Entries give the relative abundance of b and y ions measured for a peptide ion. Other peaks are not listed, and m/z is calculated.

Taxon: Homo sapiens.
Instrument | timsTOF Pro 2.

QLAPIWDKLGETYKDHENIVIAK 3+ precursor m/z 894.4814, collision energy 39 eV
mass:242.15, int:46, id:b(2)
mass:313.19, int:100, id:b(3)
mass:331.23, int:24, id:y(3)
mass:430.30, int:10, id:y(4)
mass:519.78, int:65, id:y(9)(2+)
mass:523.32, int:24, id:b(5)
mass:543.39, int:53, id:y(5)
mass:657.43, int:26, id:y(6)
mass:665.36, int:21, id:y(11)(2+)
mass:758.40, int:21, id:b(13)(2+)
mass:780.41, int:11, id:y(13)(2+)
mass:808.92, int:29, id:y(14)(2+)
mass:865.46, int:49, id:y(15)(2+)
mass:929.51, int:67, id:y(16)(2+)
mass:987.02, int:46, id:y(17)(2+)
mass:1038.56, int:26, id:y(9)
mass:1080.06, int:67, id:y(18)(2+)
mass:1136.60, int:11, id:y(19)(2+)
mass:1176.11, int:10, id:b(20)(2+)
mass:1185.13, int:66, id:y(20)(2+)
mass:1220.65, int:56, id:y(21)(2+)
mass:1232.65, int:10, id:b(21)(2+)
mass:1268.17, int:23, id:b(22)(2+)
mass:1277.19, int:26, id:y(22)(2+)

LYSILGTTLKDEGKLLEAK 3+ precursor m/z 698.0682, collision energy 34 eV
mass:277.15, int:40, id:b(2)
mass:347.19, int:24, id:y(3)
mass:364.19, int:91, id:b(3)
mass:379.74, int:61, id:y(7)(2+)
mass:460.28, int:24, id:y(4)
mass:477.27, int:10, id:b(4)
mass:565.82, int:54, id:y(10)(2+)
mass:573.36, int:25, id:y(5)
mass:590.35, int:10, id:b(5)
mass:622.37, int:70, id:y(11)(2+)
mass:647.38, int:37, id:b(6)
mass:672.89, int:44, id:y(12)(2+)
mass:701.46, int:27, id:y(6)
mass:723.41, int:81, id:y(13)(2+)
mass:751.92, int:23, id:y(14)(2+)
mass:758.48, int:24, id:y(7)
mass:760.42, int:37, id:b(14)(2+)
mass:808.47, int:95, id:y(15)(2+)
mass:865.01, int:31, id:y(16)(2+)
mass:908.52, int:100, id:y(17)(2+)
mass:938.03, int:27, id:b(17)(2+)
mass:990.06, int:23, id:y(18)(2+)
mass:1002.55, int:23, id:y(9)
mass:1243.73, int:20, id:y(11)
mass:1344.77, int:10, id:y(12)
mass:1445.82, int:25, id:y(13)

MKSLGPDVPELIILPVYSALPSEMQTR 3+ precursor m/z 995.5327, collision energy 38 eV
mass:404.23, int:18, id:y(3)
mass:584.31, int:64, id:b(11)(2+)
mass:640.85, int:71, id:b(12)(2+)
mass:697.39, int:73, id:b(13)(2+)
mass:739.87, int:46, id:y(13)(2+)
mass:753.93, int:100, id:b(14)(2+)
mass:802.46, int:98, id:b(15)(2+)
mass:848.39, int:18, id:y(7)
mass:961.48, int:71, id:y(8)
mass:1012.56, int:86, id:b(19)(2+)
mass:1032.51, int:20, id:y(9)
mass:1079.08, int:18, id:y(19)(2+)
mass:1119.55, int:39, id:y(10)
mass:1280.69, int:77, id:b(12)
mass:1282.61, int:41, id:y(11)
mass:1381.68, int:38, id:y(12)
mass:1393.78, int:38, id:b(13)
mass:1478.73, int:52, id:y(13)
mass:1506.86, int:64, id:b(14)

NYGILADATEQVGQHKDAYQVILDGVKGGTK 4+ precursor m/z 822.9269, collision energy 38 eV
mass:248.16, int:41, id:y(2)
mass:278.11, int:20, id:b(2)
mass:305.18, int:43, id:y(3)
mass:335.14, int:100, id:b(3)
mass:362.20, int:39, id:y(4)
mass:448.22, int:37, id:b(4)
mass:490.30, int:54, id:y(5)
mass:494.30, int:20, id:y(10)(2+)
mass:561.30, int:36, id:b(5)
mass:607.86, int:54, id:y(12)(2+)
mass:646.39, int:35, id:y(7)
mass:689.39, int:23, id:y(13)(2+)
mass:724.91, int:9, id:y(14)(2+)
mass:761.42, int:55, id:y(8)
mass:782.42, int:19, id:y(15)(2+)
mass:799.38, int:9, id:b(15)(2+)
mass:874.50, int:32, id:y(9)
mass:915.00, int:41, id:y(17)(2+)
mass:919.45, int:9, id:b(9)
mass:987.58, int:59, id:y(10)
mass:1007.54, int:87, id:y(19)(2+)
mass:1057.07, int:37, id:y(20)(2+)
mass:1121.10, int:20, id:y(21)(2+)
mass:1151.56, int:57, id:b(21)(2+)
mass:1176.55, int:23, id:b(11)
mass:1185.62, int:52, id:y(22)(2+)
mass:1214.71, int:28, id:y(12)
mass:1271.67, int:42, id:y(24)(2+)
mass:1329.18, int:50, id:y(25)(2+)
mass:1364.70, int:11, id:y(26)(2+)
mass:1448.81, int:9, id:y(14)
mass:1563.84, int:52, id:y(15)

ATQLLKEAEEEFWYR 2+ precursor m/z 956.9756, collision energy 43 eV
mass:301.15, int:61, id:b(3)
mass:338.18, int:15, id:y(2)
mass:414.23, int:100, id:b(4)
mass:524.26, int:43, id:y(3)
mass:527.32, int:31, id:b(5)
mass:671.33, int:40, id:y(4)
mass:784.46, int:13, id:b(7)
mass:800.37, int:63, id:y(5)
mass:855.49, int:57, id:b(8)
mass:929.42, int:13, id:y(6)
mass:984.54, int:13, id:b(9)
mass:1058.46, int:76, id:y(7)
mass:1129.49, int:68, id:y(8)
mass:1258.54, int:47, id:y(9)
mass:1386.63, int:45, id:y(10)
mass:1389.69, int:15, id:b(12)
mass:1499.72, int:72, id:y(11)
mass:1612.80, int:33, id:y(12)

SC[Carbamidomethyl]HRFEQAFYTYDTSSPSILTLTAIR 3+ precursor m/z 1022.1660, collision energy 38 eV
mass:359.24, int:79, id:y(3)
mass:385.13, int:38, id:b(3)
mass:460.29, int:64, id:y(4)
mass:508.72, int:53, id:b(8)(2+)
mass:542.84, int:78, id:y(10)(2+)
mass:582.26, int:80, id:b(9)(2+)
mass:663.79, int:100, id:b(10)(2+)
mass:674.42, int:34, id:y(6)
mass:714.31, int:98, id:b(11)(2+)
mass:787.50, int:44, id:y(7)
mass:795.84, int:35, id:b(12)(2+)
mass:853.36, int:12, id:b(13)(2+)
mass:869.96, int:50, id:y(16)(2+)
mass:900.59, int:43, id:y(8)
mass:903.88, int:52, id:b(14)(2+)
mass:947.40, int:27, id:b(15)(2+)
mass:951.50, int:30, id:y(17)(2+)
mass:990.91, int:27, id:b(16)(2+)
mass:1016.44, int:65, id:b(8)
mass:1082.96, int:65, id:b(18)(2+)
mass:1084.67, int:65, id:y(10)
mass:1139.50, int:53, id:b(19)(2+)
mass:1163.51, int:34, id:b(9)
mass:1171.70, int:30, id:y(11)
mass:1196.04, int:27, id:b(20)(2+)
mass:1258.74, int:48, id:y(12)
mass:1326.57, int:15, id:b(10)
mass:1359.78, int:13, id:y(13)
mass:1389.15, int:27, id:b(24)(2+)
mass:1427.62, int:13, id:b(11)
mass:1474.81, int:28, id:y(14)
mass:1590.68, int:36, id:b(12)